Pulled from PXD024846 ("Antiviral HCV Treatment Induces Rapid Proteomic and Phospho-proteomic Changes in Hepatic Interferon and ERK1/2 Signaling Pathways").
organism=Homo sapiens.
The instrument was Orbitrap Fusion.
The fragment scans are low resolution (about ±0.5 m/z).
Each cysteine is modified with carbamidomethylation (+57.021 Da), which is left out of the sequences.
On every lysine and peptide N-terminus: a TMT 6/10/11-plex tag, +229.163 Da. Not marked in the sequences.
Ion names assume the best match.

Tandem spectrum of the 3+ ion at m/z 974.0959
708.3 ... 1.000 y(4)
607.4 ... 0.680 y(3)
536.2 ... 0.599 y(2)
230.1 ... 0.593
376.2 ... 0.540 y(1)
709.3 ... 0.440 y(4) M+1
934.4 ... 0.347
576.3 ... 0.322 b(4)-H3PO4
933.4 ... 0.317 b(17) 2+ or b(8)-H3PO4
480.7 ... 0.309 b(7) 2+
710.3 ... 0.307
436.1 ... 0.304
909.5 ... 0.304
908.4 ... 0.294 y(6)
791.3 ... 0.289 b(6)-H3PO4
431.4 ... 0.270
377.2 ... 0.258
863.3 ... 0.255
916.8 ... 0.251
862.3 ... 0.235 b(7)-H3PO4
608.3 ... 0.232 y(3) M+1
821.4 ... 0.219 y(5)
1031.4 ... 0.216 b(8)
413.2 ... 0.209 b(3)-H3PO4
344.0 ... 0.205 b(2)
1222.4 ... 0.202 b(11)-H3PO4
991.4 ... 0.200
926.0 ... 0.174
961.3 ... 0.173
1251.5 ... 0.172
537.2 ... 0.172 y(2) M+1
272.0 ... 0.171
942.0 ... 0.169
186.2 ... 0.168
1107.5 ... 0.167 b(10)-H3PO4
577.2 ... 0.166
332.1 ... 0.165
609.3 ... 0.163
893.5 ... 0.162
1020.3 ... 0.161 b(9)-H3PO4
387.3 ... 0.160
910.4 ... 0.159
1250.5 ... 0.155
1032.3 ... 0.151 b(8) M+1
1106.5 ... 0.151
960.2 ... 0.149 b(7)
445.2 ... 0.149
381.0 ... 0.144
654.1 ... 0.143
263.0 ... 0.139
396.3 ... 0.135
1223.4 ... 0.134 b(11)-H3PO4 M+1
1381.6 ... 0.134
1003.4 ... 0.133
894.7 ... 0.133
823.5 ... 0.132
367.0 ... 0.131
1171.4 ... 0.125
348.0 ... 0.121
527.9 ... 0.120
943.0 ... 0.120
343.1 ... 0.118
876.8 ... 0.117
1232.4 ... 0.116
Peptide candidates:
1. GGS(ph)YSQAASSDSAQGSDM(ox)SLTACK [50%]
2. GGSYS(ph)QAASSDSAQGSDM(ox)SLTACK [45%]